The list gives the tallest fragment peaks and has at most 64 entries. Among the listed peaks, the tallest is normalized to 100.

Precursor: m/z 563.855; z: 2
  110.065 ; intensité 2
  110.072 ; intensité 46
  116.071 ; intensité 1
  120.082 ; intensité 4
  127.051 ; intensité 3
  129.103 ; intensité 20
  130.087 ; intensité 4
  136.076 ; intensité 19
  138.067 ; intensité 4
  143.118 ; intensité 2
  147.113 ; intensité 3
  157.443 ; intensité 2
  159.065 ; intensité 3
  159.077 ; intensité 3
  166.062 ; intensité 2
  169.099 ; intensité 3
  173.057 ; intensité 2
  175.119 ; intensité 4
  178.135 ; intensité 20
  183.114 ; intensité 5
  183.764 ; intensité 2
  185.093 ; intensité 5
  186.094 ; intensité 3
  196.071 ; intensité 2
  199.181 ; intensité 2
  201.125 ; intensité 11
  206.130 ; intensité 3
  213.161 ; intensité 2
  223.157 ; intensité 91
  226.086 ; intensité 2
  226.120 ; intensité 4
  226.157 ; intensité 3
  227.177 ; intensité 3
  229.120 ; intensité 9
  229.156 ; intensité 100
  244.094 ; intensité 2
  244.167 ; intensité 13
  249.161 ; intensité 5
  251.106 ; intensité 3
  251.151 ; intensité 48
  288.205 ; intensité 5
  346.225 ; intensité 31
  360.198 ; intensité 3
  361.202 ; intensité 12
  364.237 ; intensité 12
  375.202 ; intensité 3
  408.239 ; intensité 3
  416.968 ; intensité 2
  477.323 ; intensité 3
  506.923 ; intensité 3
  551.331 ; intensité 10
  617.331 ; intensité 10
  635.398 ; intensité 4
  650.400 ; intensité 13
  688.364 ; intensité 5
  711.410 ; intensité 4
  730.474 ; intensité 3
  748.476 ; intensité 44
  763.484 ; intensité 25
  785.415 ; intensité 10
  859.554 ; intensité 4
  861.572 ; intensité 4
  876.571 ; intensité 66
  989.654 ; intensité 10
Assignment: HIIIVFTRK
Posterior probability: 90%
PTMs: none
Bonds covered: 6 of 8
Taxon: Homo sapiens
Observed mass: 1125.695 Da
Fragment annotation:
  110.065 ; intensité 2 "unassigned"
  110.072 ; intensité 46 "imm H"
  116.071 ; intensité 1 "unassigned"
  120.082 ; intensité 4 "imm F"
  127.051 ; intensité 3 "unassigned"
  129.103 ; intensité 20 "y1-H2O"
  130.087 ; intensité 4 "y1-NH3"
  136.076 ; intensité 19 "unassigned"
  138.067 ; intensité 4 "unassigned"
  143.118 ; intensité 2 "unassigned"
  147.113 ; intensité 3 "y1"
  157.443 ; intensité 2 "unassigned"
  159.065 ; intensité 3 "unassigned"
  159.077 ; intensité 3 "unassigned"
  166.062 ; intensité 2 "unassigned"
  169.099 ; intensité 3 "unassigned"
  173.057 ; intensité 2 "unassigned"
  175.119 ; intensité 4 "unassigned"
  178.135 ; intensité 20 "unassigned"
  183.114 ; intensité 5 "unassigned"
  183.764 ; intensité 2 "unassigned"
  185.093 ; intensité 5 "unassigned"
  186.094 ; intensité 3 "unassigned"
  196.071 ; intensité 2 "unassigned"
  199.181 ; intensité 2 "internal-II-CO"
  201.125 ; intensité 11 "unassigned"
  206.130 ; intensité 3 "unassigned"
  213.161 ; intensité 2 "internal-IV"
  223.157 ; intensité 91 "a2"
  226.086 ; intensité 2 "unassigned"
  226.120 ; intensité 4 "unassigned"
  226.157 ; intensité 3 "unassigned"
  227.177 ; intensité 3 "internal-II"
  229.120 ; intensité 9 "unassigned"
  229.156 ; intensité 100 "unassigned"
  244.094 ; intensité 2 "unassigned"
  244.167 ; intensité 13 "unassigned"
  249.161 ; intensité 5 "unassigned"
  251.106 ; intensité 3 "unassigned"
  251.151 ; intensité 48 "b2"
  288.205 ; intensité 5 "unassigned"
  346.225 ; intensité 31 "b3-H2O"
  360.198 ; intensité 3 "unassigned"
  361.202 ; intensité 12 "unassigned"
  364.237 ; intensité 12 "b3"
  375.202 ; intensité 3 "unassigned"
  408.239 ; intensité 3 "unassigned"
  416.968 ; intensité 2 "unassigned"
  477.323 ; intensité 3 "b4"
  506.923 ; intensité 3 "unassigned"
  551.331 ; intensité 10 "y4"
  617.331 ; intensité 10 "unassigned"
  635.398 ; intensité 4 "unassigned"
  650.400 ; intensité 13 "y5"
  688.364 ; intensité 5 "unassigned"
  711.410 ; intensité 4 "unassigned"
  730.474 ; intensité 3 "unassigned"
  748.476 ; intensité 44 "unassigned"
  763.484 ; intensité 25 "y6"
  785.415 ; intensité 10 "unassigned"
  859.554 ; intensité 4 "unassigned"
  861.572 ; intensité 4 "unassigned"
  876.571 ; intensité 66 "y7"
  989.654 ; intensité 10 "y8"

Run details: Taxonomy: Homo sapiens. The enzyme used for digestion was trypsin. These are HCD spectra.